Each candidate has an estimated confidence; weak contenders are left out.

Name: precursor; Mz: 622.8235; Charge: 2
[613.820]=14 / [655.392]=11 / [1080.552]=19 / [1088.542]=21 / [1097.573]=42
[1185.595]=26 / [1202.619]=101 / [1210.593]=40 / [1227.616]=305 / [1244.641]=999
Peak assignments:
1244.64	precursor
1088.54	y8
613.82	precursor-H2O 2+
655.39	b4
Sequence: RRWREHSAF, 90%
Calculated monoisotopic mass: 1243.6323 Da; Share of listed intensity explained: 66%; Organism: Homo sapiens; Measured neutral mass: 1243.632 Da; Stretches of unproven order: R2-R4, E5-F9

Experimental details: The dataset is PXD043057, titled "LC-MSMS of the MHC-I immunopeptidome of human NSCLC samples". The material is from Homo sapiens. The sample: material: lung tumor tissue; clinical group: non-small cell lung carcinoma; extract: MHC class I immunoprecipitation (W6/32), eluted peptides. Digestion enzyme: none used. Source instrument: orbitrap.